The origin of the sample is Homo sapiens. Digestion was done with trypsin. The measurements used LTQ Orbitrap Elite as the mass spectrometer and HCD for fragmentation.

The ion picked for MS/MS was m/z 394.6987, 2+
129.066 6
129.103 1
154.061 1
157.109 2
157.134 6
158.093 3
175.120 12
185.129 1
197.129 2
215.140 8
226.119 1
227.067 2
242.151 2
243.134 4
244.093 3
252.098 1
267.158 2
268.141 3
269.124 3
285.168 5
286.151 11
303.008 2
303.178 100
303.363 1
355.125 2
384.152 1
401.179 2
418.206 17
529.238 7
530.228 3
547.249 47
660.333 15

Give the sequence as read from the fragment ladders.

Since the precursor at m/z 394.6987 has charge 2+, its neutral mass is 787.383 Da.

y ladder, starting at 19.018 for water plus a proton, read from the C-terminus:
y1 175.120: +156.102 = R
y2 303.178: +128.058 = Q
y3 418.206: +115.028 = D
y4 547.249: +129.043 = E
y5 660.333: +113.084 = L/I
What is left from the last y ion to MH+: 128.06 = a gap (could be Q, or A + G, in either order)

From the N-terminus, the b series, with one proton (1.007) as its origin:
b 129.066: +128.059 = a gap (could be Q, or A + G, in either order)
b 242.151: +113.085 = L/I

Together the steps give {128.059}LEDQR, with each open stretch written as its mass. Read L as L or I.

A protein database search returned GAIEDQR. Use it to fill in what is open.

GA accounts for the 128.059 gap (calc. 128.059).
Its calculated mass is 787.382 Da, and the precursor gives 787.383.

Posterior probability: 0.99
Assignments: 175.120 -> y1; 303.178 -> y2; 418.206 -> y3; 547.249 -> y4; 660.333 -> y5; 129.066 -> b2; 242.151 -> b3; 157.109 -> y1-18; 158.093 -> y1-17; 285.168 -> y2-18; 286.151 -> y2-17; 401.179 -> y3-17; 529.238 -> y4-18; 157.134 -> int. AI-28; 185.129 -> int. AI; 215.140 -> int. IE-28; 243.134 -> int. IE; 244.093 -> int. DQ